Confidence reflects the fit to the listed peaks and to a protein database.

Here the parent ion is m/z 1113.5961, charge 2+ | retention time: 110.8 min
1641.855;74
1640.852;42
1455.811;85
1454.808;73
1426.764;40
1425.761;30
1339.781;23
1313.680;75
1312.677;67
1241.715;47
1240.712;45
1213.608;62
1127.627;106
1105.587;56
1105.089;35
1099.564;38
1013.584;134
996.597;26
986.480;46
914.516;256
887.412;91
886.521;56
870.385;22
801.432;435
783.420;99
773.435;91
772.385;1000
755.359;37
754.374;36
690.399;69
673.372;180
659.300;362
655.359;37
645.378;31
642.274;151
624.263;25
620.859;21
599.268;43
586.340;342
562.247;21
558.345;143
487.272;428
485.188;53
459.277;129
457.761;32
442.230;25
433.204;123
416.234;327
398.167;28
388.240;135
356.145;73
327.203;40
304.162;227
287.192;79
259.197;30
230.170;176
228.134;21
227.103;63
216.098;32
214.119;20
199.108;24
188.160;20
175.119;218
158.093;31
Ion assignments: 158.093 -> y1-NH3, 175.119 -> y1, 199.108 -> int(PE-CO), 214.119 -> int(VN), 216.098 -> int(SQ), 227.103 -> int(PE), 228.134 -> int(NL), 230.170 -> whole tag, 259.197 -> a1, 287.192 -> b1, 304.162 -> y2, 327.203 -> int(IVN), 356.145 -> int(PEE), 388.240 -> a2, 416.234 -> b2, 433.204 -> y3, 442.230 -> int(NLVD), 459.277 -> a3, 485.188 -> int(PEEE), 487.272 -> b3, 558.345 -> a4, 562.247 -> y4, 586.340 -> b4, 642.274 -> y5-NH3, 645.378 -> a5, 655.359 -> b5-H2O, 659.300 -> y5, 673.372 -> b5, 754.374 -> y6-H2O, 755.359 -> y6-NH3, 772.385 -> y6, 773.435 -> a6, 783.420 -> b6-H2O, 801.432 -> b6, 870.385 -> y7-NH3, 886.521 -> a7, 887.412 -> y7, 914.516 -> b7, 986.480 -> y8, 1013.584 -> b8, 1099.564 -> y9, 1105.089 -> precursor-NH3²⁺, 1105.587 -> precursor-NH3²⁺ 13C, 1127.627 -> b9, 1213.608 -> y10, 1240.712 -> b10, 1241.715 -> b10 13C, 1312.677 -> y11, 1313.680 -> y11 13C, 1339.781 -> b11, 1425.761 -> y12, 1426.764 -> y12 13C, 1454.808 -> b12, 1455.811 -> b12 13C, 1640.852 -> y14, 1641.855 -> y14 13C
Rank 1: [+229.1629]-GEAVSQIVNLVDIPEEER (prob. 99%)
Modifications: a TMT 6/10/11-plex tag on the N-terminus
Elemental formula: C93[13C]4H161N24[15N]O34
Precursor error: +1.5 ppm
Bonds covered: 17 of 17
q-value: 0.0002
Stretches of unproven order: none

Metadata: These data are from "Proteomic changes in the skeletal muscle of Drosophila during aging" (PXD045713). The sample derives from Drosophila melanogaster. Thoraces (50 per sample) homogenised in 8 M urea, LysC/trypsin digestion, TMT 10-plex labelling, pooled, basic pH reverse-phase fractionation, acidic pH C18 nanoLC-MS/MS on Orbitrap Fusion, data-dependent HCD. The sample: run type: fraction series; strain: w1118; material: thorax (skeletal muscle), male; mixed conditions: age 1 week and 8 weeks; fraction: 14. The peptides come from proteins digested with trypsin. Measured on Orbitrap Fusion (HCD).